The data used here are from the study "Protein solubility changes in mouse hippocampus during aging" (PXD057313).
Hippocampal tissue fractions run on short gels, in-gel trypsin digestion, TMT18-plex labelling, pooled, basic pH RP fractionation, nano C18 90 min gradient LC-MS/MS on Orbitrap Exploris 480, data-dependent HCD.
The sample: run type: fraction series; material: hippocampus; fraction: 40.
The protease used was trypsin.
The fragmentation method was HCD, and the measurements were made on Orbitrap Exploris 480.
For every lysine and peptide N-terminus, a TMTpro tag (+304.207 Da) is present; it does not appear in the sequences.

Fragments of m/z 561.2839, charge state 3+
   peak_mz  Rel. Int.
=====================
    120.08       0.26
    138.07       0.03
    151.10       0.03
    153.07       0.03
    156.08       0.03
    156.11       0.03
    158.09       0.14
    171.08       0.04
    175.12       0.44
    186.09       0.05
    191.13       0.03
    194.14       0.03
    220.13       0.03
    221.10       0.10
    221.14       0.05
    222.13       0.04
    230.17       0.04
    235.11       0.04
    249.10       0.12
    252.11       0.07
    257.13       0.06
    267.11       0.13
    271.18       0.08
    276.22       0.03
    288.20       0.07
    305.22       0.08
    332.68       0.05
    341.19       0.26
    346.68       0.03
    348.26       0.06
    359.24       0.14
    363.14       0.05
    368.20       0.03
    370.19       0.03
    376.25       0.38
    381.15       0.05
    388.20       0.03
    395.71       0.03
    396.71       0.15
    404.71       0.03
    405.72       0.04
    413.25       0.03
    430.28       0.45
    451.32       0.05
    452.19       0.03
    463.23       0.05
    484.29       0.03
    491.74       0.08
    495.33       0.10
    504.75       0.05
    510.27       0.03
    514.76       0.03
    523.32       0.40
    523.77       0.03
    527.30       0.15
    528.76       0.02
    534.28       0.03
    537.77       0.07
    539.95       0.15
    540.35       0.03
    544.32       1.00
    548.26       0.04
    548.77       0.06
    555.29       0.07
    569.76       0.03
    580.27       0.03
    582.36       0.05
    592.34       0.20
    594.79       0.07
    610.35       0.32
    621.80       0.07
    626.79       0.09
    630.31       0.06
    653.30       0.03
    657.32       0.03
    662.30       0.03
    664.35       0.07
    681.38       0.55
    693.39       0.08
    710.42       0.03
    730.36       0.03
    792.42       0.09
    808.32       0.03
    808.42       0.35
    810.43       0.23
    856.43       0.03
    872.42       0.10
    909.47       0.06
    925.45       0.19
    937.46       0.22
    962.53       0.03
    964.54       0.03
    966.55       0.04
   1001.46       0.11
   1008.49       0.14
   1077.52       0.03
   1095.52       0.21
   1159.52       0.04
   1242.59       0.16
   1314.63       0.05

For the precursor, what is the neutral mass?
With 1.00728 as the proton mass, (m/z − 1.00728) × 3 = 1680.830 Da.

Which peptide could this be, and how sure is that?
#1 AFSM[Oxidation]DEHNAALR	99%

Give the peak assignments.
imm. F at 120.08, y1-NH3 at 158.09, y1 at 175.12, int. NA at 186.09, int. FS at 235.11, int. EH-H2O at 249.10, int. HN at 252.11, int. NAA at 257.13, int. EH at 267.11, y2-NH3 at 271.18, y2 at 288.20, tag ion at 305.22, y6-NH3 2+ at 332.68, y6 2+ at 341.19, a1 at 348.26, y3 at 359.24, int. EHN-H2O at 363.14, b1 at 376.25, int. EHN at 381.15, y7-H2O 2+ at 396.71, y7 2+ at 405.72, y4-NH3 at 413.25, y4 at 430.28, int. EHNA at 452.19, y8 2+ at 463.23, a2 at 495.33, b2 at 523.32, y5-NH3 at 527.30, prec-CH4SO 3+ at 539.95, y5 at 544.32, y10-CH4SO 2+ at 548.26, y10-CH4SO 2+ iso1 at 548.77, b7 2+ at 569.76, y10 2+ at 580.27, a3 at 582.36, b3-H2O at 592.34, b3 at 610.35, b8 2+ at 626.79, b9-H2O 2+ at 653.30, b9 2+ at 662.30, y6-NH3 at 664.35, y6 at 681.38, b4-CH4SO at 693.39, y7-H2O at 792.42, b5-CH4SO at 808.42, y7 at 810.43, b5 at 872.42, y8 at 925.45, b6-CH4SO at 937.46, b6 at 1001.46, y9-CH4SO at 1008.49, y10-CH4SO at 1095.52, y10 at 1159.52, y11-CH4SO at 1242.59

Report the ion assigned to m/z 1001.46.
The ion b6 accounts for m/z 1001.46: the first 6 residues (AFSMDE), charge 1+.